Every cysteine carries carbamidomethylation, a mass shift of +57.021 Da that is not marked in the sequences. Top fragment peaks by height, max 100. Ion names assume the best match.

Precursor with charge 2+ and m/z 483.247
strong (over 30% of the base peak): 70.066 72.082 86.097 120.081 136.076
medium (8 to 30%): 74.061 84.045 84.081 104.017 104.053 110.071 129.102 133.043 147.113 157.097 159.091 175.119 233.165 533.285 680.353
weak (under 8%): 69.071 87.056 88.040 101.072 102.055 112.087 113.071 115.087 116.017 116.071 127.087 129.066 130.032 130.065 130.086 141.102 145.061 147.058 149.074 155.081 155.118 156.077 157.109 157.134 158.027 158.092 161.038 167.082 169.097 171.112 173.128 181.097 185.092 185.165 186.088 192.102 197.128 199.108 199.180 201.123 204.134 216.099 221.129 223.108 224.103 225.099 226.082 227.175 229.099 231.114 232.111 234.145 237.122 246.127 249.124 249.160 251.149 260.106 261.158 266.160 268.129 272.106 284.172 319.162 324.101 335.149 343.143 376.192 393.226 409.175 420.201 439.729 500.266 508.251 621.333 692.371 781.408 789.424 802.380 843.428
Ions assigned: 86.10 L/I immonium; 70.07 P immonium; 120.08 F immonium; 157.10 a2+; 175.12 y1+; 74.06 T immonium; 533.29 y4+; 680.35 y5+; 104.05 M immonium; 781.41 y6+; 185.09 b2+; 420.20 y3+; 112.09 R-NH3 immonium; 87.06 N immonium; 268.13 b3-H2O+; 158.09 y1-NH3+; 167.08 b2-H2O+; 439.73 y7++; 157.11 y1-H2O+
Hits:
- SPTFINMR	99%
Mods: none
Molecular formula: C42H68N12O12S
Calculated monoisotopic mass: 964.4800 Da
Cleavages seen: 6 of 7
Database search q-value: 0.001
From protein: Calpain-B (RRG08_001205, A0AAE1EBJ3)
Protein's organism: Elysia crispata
Neutral mass: 964.479 Da
Order not fixed by the main ion series: N6-M7

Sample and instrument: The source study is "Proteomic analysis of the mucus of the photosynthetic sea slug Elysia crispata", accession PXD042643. Sample from Elysia crispata. Sample conditions: material: mucus; time: adult. The digest was prepared with trypsin. Acquisition: HCD on Q Exactive.